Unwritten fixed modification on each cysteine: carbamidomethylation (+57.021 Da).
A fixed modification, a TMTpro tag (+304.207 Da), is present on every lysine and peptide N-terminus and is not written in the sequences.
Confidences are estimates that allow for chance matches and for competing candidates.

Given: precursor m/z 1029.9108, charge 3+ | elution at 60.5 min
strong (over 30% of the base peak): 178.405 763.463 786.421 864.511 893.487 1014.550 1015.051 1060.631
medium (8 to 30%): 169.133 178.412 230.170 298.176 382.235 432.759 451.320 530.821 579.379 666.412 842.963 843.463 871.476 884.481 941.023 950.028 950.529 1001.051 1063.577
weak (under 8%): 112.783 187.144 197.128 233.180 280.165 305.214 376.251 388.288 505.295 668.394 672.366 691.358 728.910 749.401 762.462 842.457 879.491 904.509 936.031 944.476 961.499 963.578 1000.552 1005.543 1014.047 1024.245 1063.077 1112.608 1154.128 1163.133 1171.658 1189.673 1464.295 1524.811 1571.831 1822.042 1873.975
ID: AEGENRPIATLDLTLEPVTPSQK (0.99)
PTMs: only the fixed ones
Monoisotopic mass: 3086.7109 Da
Error: -0.1 ppm
Matched intensity: 79%
Backbone bonds with an ion: 17 of 22
Source protein: SUMO-interacting motif-containing protein 1 (SIMC1, Q8NDZ2)
Protein positions: 51-73
Protein's organism: Homo sapiens
Order not fixed by the main ion series: G3-E4, N5-R6, P7-T10
Peak labels: 763.463 is y4, 1015.051 is b16^2+i, 1014.550 is b16^2, 1060.631 is y7, 786.421 is b12^2, 864.511 is y5, 893.487 is b14^2, 451.320 is y1, 950.529 is y15-17^2, 950.028 is b15^2, 843.463 is b13^2+i, 941.023 is b15-18^2, 884.481 is b14-18^2, 842.963 is b13^2, 1063.577 is b17^2+i, 298.176 is int PVT, 432.759 is y5^2, 382.235 is y4^2, 666.412 is y3, 169.133 is int PV-28, 579.379 is y2, 530.821 is y7^2, 1189.673 is y8, 1571.831 is b12, 305.214 is tag ion, 1112.608 is b18^2, 197.128 is int PV, 1163.133 is b19^2, 963.578 is y6, 1063.077 is b17^2, 944.476 is b6-17, 691.358 is b4, 1024.245 is p-17^3, 280.165 is int PVT-18, 1005.543 is b16-18^2, 505.295 is b2, 376.251 is b1, 728.910 is b11^2, 672.366 is b10^2, 1154.128 is b19-18^2, 961.499 is b6

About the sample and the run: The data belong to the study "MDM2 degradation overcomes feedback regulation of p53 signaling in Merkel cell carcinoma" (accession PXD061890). Sampled organism(s): Homo sapiens. Proteolytic enzyme: trypsin. Spectra were recorded on Orbitrap Fusion Lumos using HCD fragmentation.